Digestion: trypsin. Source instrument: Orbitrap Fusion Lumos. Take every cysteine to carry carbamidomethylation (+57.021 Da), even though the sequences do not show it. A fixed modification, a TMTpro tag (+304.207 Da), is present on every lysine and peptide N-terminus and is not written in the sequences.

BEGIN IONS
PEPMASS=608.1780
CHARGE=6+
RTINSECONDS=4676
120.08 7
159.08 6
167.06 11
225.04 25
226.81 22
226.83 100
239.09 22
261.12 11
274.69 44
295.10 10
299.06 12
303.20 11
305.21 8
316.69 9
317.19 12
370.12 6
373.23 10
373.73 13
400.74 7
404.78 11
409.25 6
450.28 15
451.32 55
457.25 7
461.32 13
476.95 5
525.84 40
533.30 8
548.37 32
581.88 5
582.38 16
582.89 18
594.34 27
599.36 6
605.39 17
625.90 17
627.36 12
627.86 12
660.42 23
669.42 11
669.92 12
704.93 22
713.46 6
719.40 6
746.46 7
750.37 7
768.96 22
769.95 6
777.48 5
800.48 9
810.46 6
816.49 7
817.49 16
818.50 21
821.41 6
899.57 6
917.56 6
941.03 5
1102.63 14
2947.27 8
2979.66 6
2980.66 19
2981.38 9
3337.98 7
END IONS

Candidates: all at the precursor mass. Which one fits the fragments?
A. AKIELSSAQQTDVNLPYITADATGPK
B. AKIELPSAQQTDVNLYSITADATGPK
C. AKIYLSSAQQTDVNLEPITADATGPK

Chosen: A (AKIELSSAQQTDVNLPYITADATGPK).

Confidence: very high
Matched peaks: 451.32 is y1 | 274.69 is y2++ | 525.84 is b4++ | 548.37 is y2 | 660.42 is b7-H2O++ | 704.93 is b8++ | 768.96 is b9++ | 582.89 is b5++ M+1 | 625.90 is b6++ | 605.39 is y3 | 582.38 is b5++ | 461.32 is b3++ | 669.92 is b7++ M+1 | 669.42 is b7++ | 404.78 is b2++ | 303.20 is y3++ | 305.21 is whole tag | 719.40 is y11++ | 941.03 is b12++ | 777.48 is y5